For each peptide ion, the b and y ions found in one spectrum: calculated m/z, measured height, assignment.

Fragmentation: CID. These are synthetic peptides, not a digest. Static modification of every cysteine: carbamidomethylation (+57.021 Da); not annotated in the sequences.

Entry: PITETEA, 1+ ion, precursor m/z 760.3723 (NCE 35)
312.192 12 b3+
320.145 5 y3+
441.234 30 b4+
449.188 3 y4+
542.282 34 b5+
550.235 20 y5+
663.320 8 y6+
671.325 100 b6+

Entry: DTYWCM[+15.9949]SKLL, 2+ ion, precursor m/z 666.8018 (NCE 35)
217.082 2 b2+
245.186 21 y2+
373.281 4 y3+
380.145 7 b3+
460.313 4 y4+
477.233 3 y7++
544.712 54 b8++
558.764 16 y8++
566.225 13 b4+
601.254 100 b9++
607.348 8 y5+
609.288 10 y9++
726.255 5 b5+
767.379 18 y6+
873.291 8 b6+
953.458 15 y7+
960.323 11 b7+
1088.418 88 b8+
1116.522 4 y8+
1201.502 19 b9+

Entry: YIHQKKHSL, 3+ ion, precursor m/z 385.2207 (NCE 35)
132.102 3 y1+
219.134 3 y2+
242.648 1 y4++
277.155 6 b2+
306.695 15 y5++
335.687 5 b5++
356.193 5 y3+
370.724 27 y6++
399.735 2 b6++
414.214 3 b3+
439.254 100 y7++
468.264 5 b7++
495.796 14 y8++
511.780 18 b8++
612.383 1 y5+
798.462 2 b6+

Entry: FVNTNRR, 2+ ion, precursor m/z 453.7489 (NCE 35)
175.119 24 y1+
247.144 18 b2+
273.659 6 y4++
331.220 23 y2+
361.187 7 b3+
366.693 1 b6++
380.215 16 y6++
445.263 100 y3+
462.235 2 b4+
546.311 6 y4+
660.354 10 y5+
732.379 20 b6+

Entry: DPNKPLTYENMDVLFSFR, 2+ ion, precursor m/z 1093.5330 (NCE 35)
409.219 1 y3+
455.225 2 b4+
556.288 2 y4+
669.372 2 y5+
768.440 6 y6+
866.424 4 y14++
883.467 2 y7+
929.473 2 b8+
930.472 18 y15++
987.493 13 y16++
1014.508 2 y8+
1036.020 100 y17++
1058.515 2 b9+
1128.551 3 y9+
1257.593 4 y10+
1303.599 2 b11+
1418.626 2 b12+
1420.657 3 y11+
1521.704 3 y12+
1731.841 16 y14+

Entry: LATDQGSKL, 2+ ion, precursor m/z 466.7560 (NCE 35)
185.128 30 b2+
260.197 10 y2+
286.176 15 b3+
374.695 40 y7++
401.203 45 b4+
404.250 15 y4+
410.214 20 y8++
529.262 5 b5+
532.309 25 y5+
647.336 15 y6+
673.315 10 b7+
748.384 100 y7+
801.410 15 b8+
819.421 15 y8+

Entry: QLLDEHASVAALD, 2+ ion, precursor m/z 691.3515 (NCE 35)
242.150 2 b2+
247.129 9 y2+
318.166 5 y3+
355.234 2 b3+
389.203 7 y4+
470.261 2 b4+
488.271 5 y5+
497.254 2 b9++
532.772 15 b10++
568.291 100 b11++
575.304 3 y6+
624.833 67 b12++
646.341 2 y7+
736.362 1 b6+
807.400 2 b7+
894.432 6 b8+
912.442 3 y9+
993.500 14 b9+
1027.469 4 y10+
1064.537 17 b10+
1135.574 25 b11+
1140.553 6 y11+

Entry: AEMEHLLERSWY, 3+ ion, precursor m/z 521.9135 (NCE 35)
182.081 2 y1+
201.087 7 b2+
412.702 2 b7++
455.193 2 y3+
552.285 3 y8++
555.274 1 b9++
598.790 3 b10++
611.294 1 y4+
616.807 7 y9++
682.327 100 y10++
691.830 10 b11++
740.336 6 y5+
746.848 9 y11++
853.420 2 y6+

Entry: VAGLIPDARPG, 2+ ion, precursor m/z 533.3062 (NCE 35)
228.134 2 b3+
341.218 11 b4+
363.201 1 y7++
400.230 3 y4+
447.264 1 b9++
448.253 2 y9++
454.302 50 b5+
495.790 6 b10++
515.257 4 y5+
612.310 100 y6+
725.394 16 y7+
893.520 3 b9+
895.500 3 y9+

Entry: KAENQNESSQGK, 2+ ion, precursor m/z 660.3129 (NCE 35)
204.134 33 y2+
329.182 19 b3+
332.193 10 y3+
343.167 14 b6++
375.175 5 y7++
419.225 33 y4+
439.204 5 y8++
443.225 19 b4+
496.226 10 y9++
506.257 33 y5+
558.749 5 b10++
560.747 10 y10++
571.283 5 b5+
635.299 29 y6+
685.326 24 b6+
749.342 43 y7+
814.369 52 b7+
877.401 14 y8+
901.401 24 b8+
988.433 24 b9+
991.444 67 y9+
1116.492 43 b10+
1120.487 57 y10+
1173.513 24 b11+
1191.524 100 y11+

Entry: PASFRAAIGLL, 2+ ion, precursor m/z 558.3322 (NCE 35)
169.097 5 b2+
245.186 12 y2+
256.129 6 b3+
280.153 2 b5++
302.207 12 y3+
315.672 2 b6++
351.190 18 b7++
357.237 3 y7++
403.198 5 b4+
407.732 48 b8++
415.292 17 y4+
430.771 3 y8++
436.243 89 b9++
474.287 6 y9++
486.329 9 y5+
492.785 100 b10++
509.806 8 y10++
630.336 12 b6+
701.373 49 b7+
713.467 11 y7+
814.457 91 b8+
860.535 8 y8+
871.478 89 b9+
947.567 40 y9+
984.562 26 b10+
1018.604 9 y10+